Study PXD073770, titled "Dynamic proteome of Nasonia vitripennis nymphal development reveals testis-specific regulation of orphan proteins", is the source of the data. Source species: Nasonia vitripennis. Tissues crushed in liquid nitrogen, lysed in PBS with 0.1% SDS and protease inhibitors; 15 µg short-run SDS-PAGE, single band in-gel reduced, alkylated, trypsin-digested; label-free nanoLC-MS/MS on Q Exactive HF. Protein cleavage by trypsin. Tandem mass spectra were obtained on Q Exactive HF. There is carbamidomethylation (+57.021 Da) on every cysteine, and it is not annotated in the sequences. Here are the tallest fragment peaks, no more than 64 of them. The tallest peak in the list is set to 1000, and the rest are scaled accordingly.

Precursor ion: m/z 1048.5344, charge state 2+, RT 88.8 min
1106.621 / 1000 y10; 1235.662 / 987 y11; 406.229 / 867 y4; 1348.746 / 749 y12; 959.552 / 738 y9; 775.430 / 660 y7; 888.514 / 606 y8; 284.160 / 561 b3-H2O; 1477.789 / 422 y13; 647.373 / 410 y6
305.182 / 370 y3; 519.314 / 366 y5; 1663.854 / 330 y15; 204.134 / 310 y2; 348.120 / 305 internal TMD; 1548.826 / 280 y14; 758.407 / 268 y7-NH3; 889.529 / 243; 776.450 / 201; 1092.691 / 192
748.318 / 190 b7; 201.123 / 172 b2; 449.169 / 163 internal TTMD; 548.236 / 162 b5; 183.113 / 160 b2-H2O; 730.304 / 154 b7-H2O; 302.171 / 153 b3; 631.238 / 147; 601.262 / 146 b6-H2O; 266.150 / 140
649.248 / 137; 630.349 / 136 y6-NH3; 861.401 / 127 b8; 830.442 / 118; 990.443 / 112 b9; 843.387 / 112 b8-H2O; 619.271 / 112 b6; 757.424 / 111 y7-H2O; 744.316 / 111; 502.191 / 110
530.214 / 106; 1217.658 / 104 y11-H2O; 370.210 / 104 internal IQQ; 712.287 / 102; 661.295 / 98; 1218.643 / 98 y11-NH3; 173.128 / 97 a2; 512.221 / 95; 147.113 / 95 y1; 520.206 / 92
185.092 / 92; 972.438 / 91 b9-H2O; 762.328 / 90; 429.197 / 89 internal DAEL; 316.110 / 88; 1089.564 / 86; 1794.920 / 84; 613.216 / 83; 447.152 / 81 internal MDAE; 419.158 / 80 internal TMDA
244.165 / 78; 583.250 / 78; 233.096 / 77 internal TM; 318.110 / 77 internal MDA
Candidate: VTTMDAELEFAIQQITTGK, probability 0.99
Chemical formula: C91H150N22O32S
Theoretical neutral mass: 2095.0507 Da
Matched intensity: 83%
Bond coverage: 17 of 18
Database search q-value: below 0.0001